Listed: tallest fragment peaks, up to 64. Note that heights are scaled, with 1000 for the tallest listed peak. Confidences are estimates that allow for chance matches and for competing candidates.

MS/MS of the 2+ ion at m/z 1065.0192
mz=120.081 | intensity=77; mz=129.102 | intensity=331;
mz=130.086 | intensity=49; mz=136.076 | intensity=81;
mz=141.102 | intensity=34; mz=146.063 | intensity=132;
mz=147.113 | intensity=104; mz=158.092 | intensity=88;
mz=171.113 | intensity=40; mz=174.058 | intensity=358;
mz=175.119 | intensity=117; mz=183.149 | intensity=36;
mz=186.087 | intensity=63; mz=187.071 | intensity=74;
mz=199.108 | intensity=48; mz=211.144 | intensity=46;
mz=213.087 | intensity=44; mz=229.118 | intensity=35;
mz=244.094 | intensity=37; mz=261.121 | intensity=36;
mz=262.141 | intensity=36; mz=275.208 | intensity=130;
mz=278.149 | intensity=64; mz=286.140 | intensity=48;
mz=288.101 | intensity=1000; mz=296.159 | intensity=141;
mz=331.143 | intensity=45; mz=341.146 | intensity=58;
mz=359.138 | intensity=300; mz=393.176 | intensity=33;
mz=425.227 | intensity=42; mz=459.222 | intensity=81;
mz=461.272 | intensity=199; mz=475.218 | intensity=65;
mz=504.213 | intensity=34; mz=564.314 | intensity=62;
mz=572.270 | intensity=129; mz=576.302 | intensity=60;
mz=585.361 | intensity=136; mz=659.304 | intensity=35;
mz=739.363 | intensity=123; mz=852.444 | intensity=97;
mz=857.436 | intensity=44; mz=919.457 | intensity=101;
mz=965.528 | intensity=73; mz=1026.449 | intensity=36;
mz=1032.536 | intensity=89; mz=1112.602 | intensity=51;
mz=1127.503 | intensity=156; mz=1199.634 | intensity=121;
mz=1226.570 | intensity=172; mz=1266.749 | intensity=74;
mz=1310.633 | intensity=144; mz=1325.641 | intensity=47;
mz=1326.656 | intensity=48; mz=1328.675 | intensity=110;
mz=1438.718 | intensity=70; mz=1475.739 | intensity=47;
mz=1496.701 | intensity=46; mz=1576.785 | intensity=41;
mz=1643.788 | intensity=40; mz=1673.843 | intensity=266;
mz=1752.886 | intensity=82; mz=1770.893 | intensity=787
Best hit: [Acetyl]-MNAPPTFESFLLYDGEKK (99%)
Modifications: acetylation on the N-terminus
Calculated mass: 2128.0187 Da
Explained intensity: 73%
Backbone bonds with an ion: 16 of 17
Taxon: Spodoptera frugiperda
Precursor neutral mass: 2128.024 Da
Order not shown by the fragments: G15-E16
Fragment annotation: y1 (147.113), y2 (275.208), y4 (461.272), y5 (576.302), y6 (739.363), y7 (852.444), y8 (965.528), y9 (1112.602), y10 (1199.634), y11 (1328.675), y12 (1475.739), y13 (1576.785), y14 (1673.843), y15 (1770.893), b1 (174.058), b2 (288.101), b3 (359.138), y1-18 (129.102), y1-17 (130.086), y15-18 (1752.886), a1 (146.063), a3 (331.143), NA-28 internal (158.092), PT-28 internal (171.113), NA internal (186.087), GE internal (187.071), PT internal (199.108), PPT-18 internal (278.149), PPT internal (296.159), PTFE internal (475.218), PPTFE internal (572.270), PPTFES internal (659.304), immonium F (120.081), immonium Y (136.076)

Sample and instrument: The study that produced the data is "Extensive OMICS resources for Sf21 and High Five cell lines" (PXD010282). Species in the dataset: Spodoptera frugiperda and Trichoplusia ni. The sample: strain: Sf21; material: cells; extract: tryptic peptides, high pH reversed-phase prefractionated; method: MaxQuant Andromeda peak list, HCD FTMS. The digest was prepared with trypsin. Note that fragments of known charge are reported as if singly charged.